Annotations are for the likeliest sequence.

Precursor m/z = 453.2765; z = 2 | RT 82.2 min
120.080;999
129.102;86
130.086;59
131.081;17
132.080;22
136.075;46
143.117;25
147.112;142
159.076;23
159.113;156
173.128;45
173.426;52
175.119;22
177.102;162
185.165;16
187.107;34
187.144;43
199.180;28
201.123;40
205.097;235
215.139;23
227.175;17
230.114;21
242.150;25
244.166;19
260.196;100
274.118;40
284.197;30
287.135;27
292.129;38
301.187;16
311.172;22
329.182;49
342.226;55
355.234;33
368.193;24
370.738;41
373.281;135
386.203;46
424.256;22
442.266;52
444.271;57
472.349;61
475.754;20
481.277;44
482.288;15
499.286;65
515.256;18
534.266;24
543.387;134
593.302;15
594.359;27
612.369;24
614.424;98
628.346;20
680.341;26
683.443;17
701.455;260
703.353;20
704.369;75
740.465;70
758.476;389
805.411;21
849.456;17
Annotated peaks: 147.112: y1 +K, 260.196: y2 +L, 373.281: y3 +L, 472.349: y4 +V, 543.387: y5 +A, 614.424: y6 +A, 701.455: y7 +S, 758.476: y8 +G, 205.097: b2 +FG, 292.129: b3 +S, 129.102: y1-H2O, 130.086: y1-NH3, 683.443: y7-H2O, 342.226: y7-H2O^2, 740.465: y8-H2O, 370.738: y8-H2O^2, 274.118: b3-H2O, 515.256: b6-H2O, 628.346: b7-H2O, 177.102: a2, 444.271: parent-H2O^2, 131.081: internal-SA-CO, 159.076: internal-SA, 199.180: internal-LL-CO, 227.175: internal-LL, 230.114: internal-SAA, 242.150: internal-AAV, 284.197: internal-AVL, 287.135: internal-GSAA, 329.182: internal-SAAV, 355.234: internal-AAVL, 120.080: F immonium
Likeliest peptide: FGSAAVLLK (almost certain)
Modified residues: none
Theoretical neutral mass: 904.5382 Da
Error: +0.3 ppm
Matched intensity: 76%
Cleavages seen: 8 of 8

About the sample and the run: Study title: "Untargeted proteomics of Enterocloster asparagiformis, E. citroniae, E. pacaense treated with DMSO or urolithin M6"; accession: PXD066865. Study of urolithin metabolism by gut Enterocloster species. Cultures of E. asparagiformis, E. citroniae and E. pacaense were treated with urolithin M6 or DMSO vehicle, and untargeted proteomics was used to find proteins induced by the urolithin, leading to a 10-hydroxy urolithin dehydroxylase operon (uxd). Sample details: material: cell lysate; treatment: vehicle (DMSO); time: 4 h. Proteins were proteolysed with trypsin. The spectra were recorded on Orbitrap Fusion.